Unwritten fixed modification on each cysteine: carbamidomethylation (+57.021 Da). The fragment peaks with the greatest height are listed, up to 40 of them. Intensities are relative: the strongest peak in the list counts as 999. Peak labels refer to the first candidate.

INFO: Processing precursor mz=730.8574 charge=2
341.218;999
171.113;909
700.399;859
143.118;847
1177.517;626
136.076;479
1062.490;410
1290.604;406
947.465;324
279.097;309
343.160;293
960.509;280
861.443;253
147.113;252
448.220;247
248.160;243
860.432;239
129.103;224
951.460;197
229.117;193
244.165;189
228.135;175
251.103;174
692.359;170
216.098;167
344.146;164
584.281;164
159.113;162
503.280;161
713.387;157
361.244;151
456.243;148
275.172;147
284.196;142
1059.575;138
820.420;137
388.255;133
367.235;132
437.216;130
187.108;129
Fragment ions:
ion	m/z
y1	147.113
y2	248.160
y3	361.244
y6	700.399
y7	860.432
y8	947.465
y9	1062.490
y10	1177.517
y11	1290.604
b2	171.113
b3	284.196
y1-H2O	129.103
a2	143.118
int. LD	229.117
int. LDD	344.146
y7 13C	861.443
Match: AVLDDSCPNQLTK
Estimated probability: 50%
Could also be: AVLDDSCPNQITK (prob. 50%)
The I/L forms fit the peaks equally well.

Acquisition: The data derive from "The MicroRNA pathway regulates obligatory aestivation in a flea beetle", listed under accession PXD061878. The sample was sourced from Psylliodes chrysocephalus. Experimental condition: material: whole body, adult females (pool of 4). The proteins underwent trypsin digestion. Fragmentation: HCD; instrument: Q Exactive.